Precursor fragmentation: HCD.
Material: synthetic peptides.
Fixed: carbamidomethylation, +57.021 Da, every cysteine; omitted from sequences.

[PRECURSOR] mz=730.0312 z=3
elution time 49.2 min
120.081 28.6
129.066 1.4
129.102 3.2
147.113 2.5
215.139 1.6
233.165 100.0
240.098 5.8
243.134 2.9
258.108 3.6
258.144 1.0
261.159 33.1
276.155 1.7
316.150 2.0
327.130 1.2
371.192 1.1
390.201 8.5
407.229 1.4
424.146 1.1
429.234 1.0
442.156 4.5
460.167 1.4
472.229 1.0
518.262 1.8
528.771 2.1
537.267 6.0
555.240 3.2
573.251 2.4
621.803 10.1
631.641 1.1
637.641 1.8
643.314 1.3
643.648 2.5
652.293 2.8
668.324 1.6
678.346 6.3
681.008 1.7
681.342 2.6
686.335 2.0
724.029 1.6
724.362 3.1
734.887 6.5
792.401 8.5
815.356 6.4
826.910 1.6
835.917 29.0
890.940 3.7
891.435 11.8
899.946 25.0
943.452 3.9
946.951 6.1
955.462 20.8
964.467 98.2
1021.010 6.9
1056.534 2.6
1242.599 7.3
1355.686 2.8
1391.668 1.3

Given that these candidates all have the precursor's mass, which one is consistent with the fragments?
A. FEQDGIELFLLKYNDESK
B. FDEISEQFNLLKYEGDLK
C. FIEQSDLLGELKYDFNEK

Option C. How many b and y ions match? 2 for A, 3 for B and 22 for C.

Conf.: 0.99
Identified fragments: immonium F (120.081), y1-H2O (129.102), y1 (147.113), int IE-CO (215.139), a2 (233.165), int EQ-H2O (240.098), int IE (243.134), int EQ (258.108), y2-H2O (258.144), b2 (261.159), y2 (276.155), int SDL (316.150), int IEQ (371.192), b3 (390.201), int SDLL (429.234), int EQSD (460.167), y7(2+) (472.229), b4 (518.262), y8(2+) (528.771), y4 (537.267), y10(2+) (621.803), y16(3+) (643.314), y16(3+) iso1 (643.648), y5 (652.293), y11(2+) (678.346), y17(3+) (681.008), y17(3+) iso1 (681.342), precursor-H2O(3+) (724.029), precursor-NH3(3+) (724.362), y12(2+) (734.887), y13(2+) (792.401), y6 (815.356), y14-H2O(2+) (826.910), y14(2+) (835.917), b15-H2O(2+) (890.940), b15-NH3(2+) (891.435), b15(2+) (899.946), y7 (943.452), y16-H2O(2+) (955.462), y16(2+) (964.467), y17(2+) (1021.010), y8 (1056.534), y10 (1242.599), y11 (1355.686)